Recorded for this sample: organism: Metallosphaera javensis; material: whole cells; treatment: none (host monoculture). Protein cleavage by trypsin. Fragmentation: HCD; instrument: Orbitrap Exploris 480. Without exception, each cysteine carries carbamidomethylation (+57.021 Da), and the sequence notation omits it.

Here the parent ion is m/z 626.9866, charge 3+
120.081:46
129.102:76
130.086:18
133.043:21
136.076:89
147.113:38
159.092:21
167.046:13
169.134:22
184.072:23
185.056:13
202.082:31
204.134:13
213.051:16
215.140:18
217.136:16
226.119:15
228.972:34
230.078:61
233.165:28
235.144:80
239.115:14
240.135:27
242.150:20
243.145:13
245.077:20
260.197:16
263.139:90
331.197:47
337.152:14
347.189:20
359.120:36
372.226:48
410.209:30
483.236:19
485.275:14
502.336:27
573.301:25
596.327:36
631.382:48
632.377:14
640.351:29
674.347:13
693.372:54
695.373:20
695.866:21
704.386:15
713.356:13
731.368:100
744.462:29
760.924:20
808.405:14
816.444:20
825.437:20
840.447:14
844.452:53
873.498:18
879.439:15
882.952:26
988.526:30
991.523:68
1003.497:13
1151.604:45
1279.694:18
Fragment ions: immonium Y at 136.076 | y1-H2O at 129.102 | b2 at 230.078 | y5 at 631.382 | y9 at 1151.604 | y1 at 147.113 | b3 at 359.120 | a2 at 202.082 | y8 at 988.526 | y6 at 744.462 | y10++ at 640.351 | y4 at 502.336 | y14++ at 882.952 | y11-NH3++ at 695.866 | y13++ at 825.437 | y13-H2O++ at 816.444 | y11-H2O++ at 695.373 | y12++ at 760.924 | y7 at 873.498 | y10 at 1279.694 | y1-NH3 at 130.086 | y2 at 260.197 | b2-NH3 at 213.051 | y11++ at 704.386 | LENK internal at 485.275
Leading candidate: NN(+0.98)ELQKYDELENKLK
Certainty: leaning, 80%
Alternative assignments: N(+0.98)NELQKYDELENKLK - doubtful, 20%
The peaks do not settle the modification site.
Observed mass: 1877.938 Da